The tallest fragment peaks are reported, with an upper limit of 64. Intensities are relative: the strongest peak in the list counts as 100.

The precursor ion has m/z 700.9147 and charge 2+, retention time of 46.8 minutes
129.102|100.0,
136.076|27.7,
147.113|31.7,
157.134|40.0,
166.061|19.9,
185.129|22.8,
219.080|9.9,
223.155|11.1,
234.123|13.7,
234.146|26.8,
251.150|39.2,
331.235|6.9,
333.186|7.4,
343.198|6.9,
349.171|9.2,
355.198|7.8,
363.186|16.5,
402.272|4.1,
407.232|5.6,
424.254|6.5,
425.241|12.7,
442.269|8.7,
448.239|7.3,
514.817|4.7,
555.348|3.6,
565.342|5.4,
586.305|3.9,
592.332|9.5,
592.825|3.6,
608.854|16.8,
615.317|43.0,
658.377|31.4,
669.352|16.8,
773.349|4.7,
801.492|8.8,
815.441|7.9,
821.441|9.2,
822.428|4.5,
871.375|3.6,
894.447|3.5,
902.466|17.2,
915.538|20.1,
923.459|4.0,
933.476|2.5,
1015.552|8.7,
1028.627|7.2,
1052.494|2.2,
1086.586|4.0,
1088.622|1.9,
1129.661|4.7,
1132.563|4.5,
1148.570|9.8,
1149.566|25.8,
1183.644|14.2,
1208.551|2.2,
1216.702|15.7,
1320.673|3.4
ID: AISTLNGLRLQSK (secure, 99%)
Chemical formula: C60H109N19O19
Calculated monoisotopic mass: 1399.8147 Da
Precursor error: +0.1 ppm
Matched intensity: 41%
Bond coverage: 7 of 12
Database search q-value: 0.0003
Precursor neutral mass: 1399.815 Da
Order taken from the database: A1-I2, G7-Q11
Annotated peaks: 129.102 -> y1-H2O | 157.134 -> a2 | 147.113 -> y1 | 234.146 -> y2 | 185.129 -> b2 | 915.538 -> y8 | 608.854 -> y11++ | 1216.702 -> y11 | 801.492 -> y7 | 355.198 -> b4-H2O | 1028.627 -> y9 | 565.342 -> y10++ | 514.817 -> y9++ | 1129.661 -> y10

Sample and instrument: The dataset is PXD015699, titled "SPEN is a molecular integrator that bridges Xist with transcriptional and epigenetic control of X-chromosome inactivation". The sample is from Mus musculus. Recorded for this sample: material: nuclear extract; extract: GFP-trap immunoprecipitate. The digest was prepared with trypsin. Fragmentation: HCD; instrument: Q Exactive HF-X.